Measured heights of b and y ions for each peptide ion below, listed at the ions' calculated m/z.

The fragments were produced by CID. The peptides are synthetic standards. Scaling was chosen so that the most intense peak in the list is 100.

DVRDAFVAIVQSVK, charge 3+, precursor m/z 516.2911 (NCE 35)
mass=186.106, height=2.0 b3^2;
mass=215.103, height=2.0 b2;
mass=243.619, height=34.0 b4^2;
mass=246.181, height=4.0 y2;
mass=280.674, height=3.0 y5^2;
mass=333.213, height=21.0 y3;
mass=337.216, height=23.0 y6^2;
mass=352.672, height=4.0 b6^2;
mass=371.204, height=3.0 b3;
mass=372.734, height=43.0 y7^2;
mass=402.206, height=59.0 b7^2;
mass=422.269, height=20.0 y8^2;
mass=437.725, height=100.0 b8^2;
mass=461.272, height=35.0 y4;
mass=486.231, height=10.0 b4;
mass=494.267, height=90.0 b9^2;
mass=495.803, height=12.0 y9^2;
mass=543.801, height=28.0 b10^2;
mass=557.268, height=2.0 b5;
mass=560.340, height=77.0 y5;
mass=588.835, height=31.0 y11^2;
mass=607.830, height=62.0 b11^2;
mass=651.346, height=20.0 b12^2;
mass=666.885, height=3.0 y12^2;
mass=673.424, height=52.0 y6;
mass=700.880, height=24.0 b13^2;
mass=704.336, height=25.0 b6;
mass=744.461, height=43.0 y7;
mass=803.405, height=28.0 b7;
mass=843.530, height=3.0 y8;
mass=874.442, height=21.0 b8;
mass=987.526, height=7.0 b9

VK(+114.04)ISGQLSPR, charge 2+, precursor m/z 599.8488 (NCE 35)
mass=175.119, height=1.0 y1;
mass=272.172, height=14.0 y2;
mass=342.214, height=20.0 b2;
mass=359.204, height=17.0 y3;
mass=455.298, height=26.0 b3;
mass=472.288, height=8.0 y4;
mass=542.330, height=6.0 b4;
mass=550.315, height=21.0 y9^2;
mass=657.368, height=14.0 y6;
mass=727.410, height=5.0 b6;
mass=744.400, height=59.0 y7;
mass=840.494, height=13.0 b7;
mass=857.484, height=100.0 y8;
mass=927.526, height=13.0 b8

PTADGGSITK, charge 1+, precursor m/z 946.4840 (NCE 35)
mass=361.245, height=3.0 y3;
mass=385.172, height=26.0 b4;
mass=442.193, height=3.0 b5;
mass=448.277, height=7.0 y4;
mass=499.215, height=6.0 b6;
mass=505.298, height=6.0 y5;
mass=562.320, height=100.0 y6;
mass=586.247, height=9.0 b7;
mass=677.346, height=20.0 y7;
mass=699.331, height=13.0 b8;
mass=748.384, height=20.0 y8;
mass=800.378, height=13.0 b9;
mass=849.431, height=7.0 y9

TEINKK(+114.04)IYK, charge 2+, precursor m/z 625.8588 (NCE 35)
mass=231.098, height=21.0 b2;
mass=293.663, height=2.0 b5^2;
mass=310.176, height=28.0 y2;
mass=344.182, height=4.0 b3;
mass=397.250, height=1.0 y5^2;
mass=423.260, height=9.0 y3;
mass=454.272, height=10.0 y6^2;
mass=458.225, height=3.0 b4;
mass=471.274, height=2.0 b7^2;
mass=510.814, height=100.0 y7^2;
mass=552.806, height=5.0 b8^2;
mass=575.335, height=10.0 y8^2;
mass=586.320, height=5.0 b5;
mass=665.398, height=29.0 y4;
mass=793.493, height=17.0 y5;
mass=828.457, height=7.0 b6;
mass=907.536, height=36.0 y6;
mass=941.541, height=32.0 b7;
mass=1020.620, height=21.0 y7;
mass=1104.605, height=24.0 b8

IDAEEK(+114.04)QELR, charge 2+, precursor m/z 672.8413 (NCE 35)
mass=229.118, height=8.0 b2;
mass=288.203, height=26.0 y2;
mass=300.155, height=8.0 b3;
mass=394.225, height=4.0 y5^2;
mass=400.693, height=4.0 b6^2;
mass=417.246, height=40.0 y3;
mass=429.198, height=5.0 b4;
mass=458.746, height=11.0 y6^2;
mass=464.722, height=1.0 b7^2;
mass=523.267, height=7.0 y7^2;
mass=529.243, height=4.0 b8^2;
mass=545.304, height=54.0 y4;
mass=558.241, height=6.0 b5;
mass=558.786, height=100.0 y8^2;
mass=585.786, height=8.0 b9^2;
mass=616.299, height=68.0 y9^2;
mass=787.442, height=40.0 y5;
mass=800.378, height=19.0 b6;
mass=916.485, height=52.0 y6;
mass=928.437, height=20.0 b7;
mass=1045.527, height=21.0 y7;
mass=1057.480, height=22.0 b8;
mass=1116.564, height=10.0 y8;
mass=1170.564, height=24.0 b9;
mass=1231.591, height=2.0 y9

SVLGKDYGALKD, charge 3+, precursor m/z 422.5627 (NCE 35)
mass=187.108, height=14.0 b2;
mass=188.116, height=1.0 y3^2;
mass=300.192, height=3.0 b3;
mass=357.213, height=2.0 b4;
mass=375.224, height=2.0 y3;
mass=391.190, height=1.0 y7^2;
mass=410.714, height=3.0 b8^2;
mass=446.261, height=2.0 y4;
mass=483.748, height=19.0 y9^2;
mass=503.282, height=2.0 y5;
mass=540.290, height=100.0 y10^2;
mass=566.822, height=1.0 b11^2

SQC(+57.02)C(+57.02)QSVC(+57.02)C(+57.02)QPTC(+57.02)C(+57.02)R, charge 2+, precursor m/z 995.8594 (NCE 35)
mass=335.150, height=3.0 y2;
mass=376.129, height=4.0 b3;
mass=495.180, height=9.0 y3;
mass=536.159, height=3.0 b4;
mass=596.228, height=3.0 y4;
mass=664.218, height=7.0 b5;
mass=693.281, height=100.0 y5;
mass=728.283, height=2.0 y11^2;
mass=751.250, height=5.0 b6;
mass=821.339, height=18.0 y6;
mass=850.318, height=10.0 b7;
mass=888.314, height=20.0 y13^2;
mass=952.343, height=10.0 y14^2;
mass=981.370, height=16.0 y7;
mass=1010.349, height=2.0 b8;
mass=1141.401, height=86.0 y8;
mass=1170.380, height=4.0 b9;
mass=1240.469, height=17.0 y9;
mass=1298.438, height=34.0 b10;
mass=1327.501, height=24.0 y10;
mass=1455.560, height=2.0 y11;
mass=1496.539, height=5.0 b12;
mass=1615.590, height=4.0 y12;
mass=1656.569, height=5.0 b13;
mass=1775.621, height=1.0 y13;
mass=1816.600, height=2.0 b14

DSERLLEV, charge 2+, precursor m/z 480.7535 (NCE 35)
mass=203.066, height=1.0 b2;
mass=247.129, height=20.0 y2;
mass=332.109, height=3.0 b3;
mass=357.693, height=6.0 b6^2;
mass=360.213, height=6.0 y3;
mass=422.214, height=100.0 b7^2;
mass=423.240, height=25.0 y7^2;
mass=473.297, height=2.0 y4;
mass=488.210, height=4.0 b4;
mass=601.294, height=11.0 b5;
mass=629.398, height=5.0 y5;
mass=714.378, height=77.0 b6;
mass=758.441, height=4.0 y6;
mass=843.421, height=67.0 b7

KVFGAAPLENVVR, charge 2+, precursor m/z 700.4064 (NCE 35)
mass=228.171, height=3.0 b2;
mass=373.256, height=1.0 y3;
mass=375.239, height=4.0 b3;
mass=413.743, height=3.0 y7^2;
mass=432.261, height=2.0 b4;
mass=449.261, height=1.0 y8^2;
mass=484.780, height=2.0 y9^2;
mass=487.299, height=10.0 y4;
mass=503.298, height=13.0 b5;
mass=574.335, height=31.0 b6;
mass=586.825, height=3.0 y11^2;
mass=613.351, height=2.0 b12^2;
mass=616.341, height=4.0 y5;
mass=636.359, height=5.0 y12^2;
mass=671.388, height=4.0 b7;
mass=729.425, height=2.0 y6;
mass=784.472, height=4.0 b8;
mass=826.478, height=100.0 y7;
mass=897.515, height=34.0 y8;
mass=913.514, height=5.0 b9;
mass=968.552, height=11.0 y9;
mass=1025.574, height=27.0 y10;
mass=1027.557, height=2.0 b10;
mass=1126.625, height=1.0 b11;
mass=1172.642, height=54.0 y11;
mass=1225.694, height=4.0 b12;
mass=1271.711, height=13.0 y12

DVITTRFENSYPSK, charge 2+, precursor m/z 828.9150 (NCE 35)
mass=328.187, height=2.0 b3;
mass=331.198, height=56.0 y3;
mass=429.234, height=1.0 b4;
mass=494.261, height=9.0 y4;
mass=564.278, height=2.0 y9^2;
mass=581.293, height=6.0 y5;
mass=582.288, height=5.0 b10^2;
mass=614.801, height=1.0 y10^2;
mass=665.325, height=9.0 y11^2;
mass=686.383, height=8.0 b6;
mass=695.336, height=15.0 y6;
mass=712.346, height=1.0 b12^2;
mass=721.867, height=16.0 y12^2;
mass=755.862, height=1.0 b13^2;
mass=771.402, height=69.0 y13^2;
mass=833.452, height=2.0 b7;
mass=962.494, height=22.0 b8;
mass=971.447, height=7.0 y8;
mass=1076.537, height=11.0 b9;
mass=1127.548, height=3.0 y9;
mass=1163.569, height=18.0 b10;
mass=1228.596, height=4.0 y10;
mass=1326.632, height=100.0 b11;
mass=1329.643, height=10.0 y11;
mass=1442.727, height=2.0 y12;
mass=1510.717, height=5.0 b13

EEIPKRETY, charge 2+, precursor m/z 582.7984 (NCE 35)
mass=259.092, height=25.0 b2;
mass=283.129, height=2.0 y2;
mass=348.687, height=1.0 y5^2;
mass=372.177, height=5.0 b3;
mass=397.214, height=59.0 y6^2;
mass=441.738, height=1.0 b7^2;
mass=453.756, height=55.0 y7^2;
mass=469.229, height=2.0 b4;
mass=492.261, height=12.0 b8^2;
mass=518.277, height=15.0 y8^2;
mass=568.273, height=8.0 y4;
mass=696.367, height=5.0 y5;
mass=793.420, height=100.0 y6;
mass=882.468, height=2.0 b7;
mass=906.504, height=6.0 y7